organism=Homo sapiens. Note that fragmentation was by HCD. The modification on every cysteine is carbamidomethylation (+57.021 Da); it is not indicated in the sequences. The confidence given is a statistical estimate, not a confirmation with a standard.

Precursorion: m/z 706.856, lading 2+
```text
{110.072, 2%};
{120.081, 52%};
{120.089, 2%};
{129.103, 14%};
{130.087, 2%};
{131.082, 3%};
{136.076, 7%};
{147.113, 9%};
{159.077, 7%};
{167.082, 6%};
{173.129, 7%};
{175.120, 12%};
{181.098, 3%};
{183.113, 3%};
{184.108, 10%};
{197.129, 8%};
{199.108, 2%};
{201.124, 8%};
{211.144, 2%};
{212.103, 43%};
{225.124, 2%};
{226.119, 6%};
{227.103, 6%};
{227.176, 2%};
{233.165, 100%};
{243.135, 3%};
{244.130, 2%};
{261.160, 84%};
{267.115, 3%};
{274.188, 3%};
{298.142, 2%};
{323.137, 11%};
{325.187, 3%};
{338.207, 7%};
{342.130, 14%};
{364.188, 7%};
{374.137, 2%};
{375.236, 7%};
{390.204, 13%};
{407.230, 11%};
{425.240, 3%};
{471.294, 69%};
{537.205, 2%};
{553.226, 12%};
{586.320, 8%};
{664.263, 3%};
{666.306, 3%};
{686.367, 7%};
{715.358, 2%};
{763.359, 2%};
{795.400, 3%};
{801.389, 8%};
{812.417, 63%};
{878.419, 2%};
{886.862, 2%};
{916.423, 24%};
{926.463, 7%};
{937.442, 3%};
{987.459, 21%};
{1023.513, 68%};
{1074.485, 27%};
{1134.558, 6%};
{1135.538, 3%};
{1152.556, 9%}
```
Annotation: 120.081 is immonium F | 129.103 is y(1)-H2O | 130.087 is y(1)-NH3 | 147.113 is y(1) | 184.108 is int. PN-CO | 199.108 is int. EP-CO | 211.144 is int. PL | 212.103 is int. PN | 225.124 is int. LE-H2O | 227.103 is int. EP | 233.165 is a(2) | 243.135 is int. LE | 244.130 is y(2)-NH3 | 261.160 is b(2) | 325.187 is int. PLN | 342.130 is int. PED | 390.204 is b(3) | 471.294 is y(4) | 553.226 is int. PNPED | 586.320 is y(5) | 666.306 is int. PEDPLN | 715.358 is y(6) | 795.400 is y(7)-NH3 | 812.417 is y(7) | 926.463 is y(8) | 1023.513 is y(9) | 1134.558 is b(10)-H2O | 1135.538 is b(10)-NH3 | 1152.556 is b(10)
Proposed peptides:
1. FLEPNPEDPLNK: 0.99
Molecular formula: C64H97N15O21
Calculated mass: 1411.6983 Da
Intensity explained: 73%
Bond coverage: 9 of 11
Order taken from the database: F1-L2, P9-L10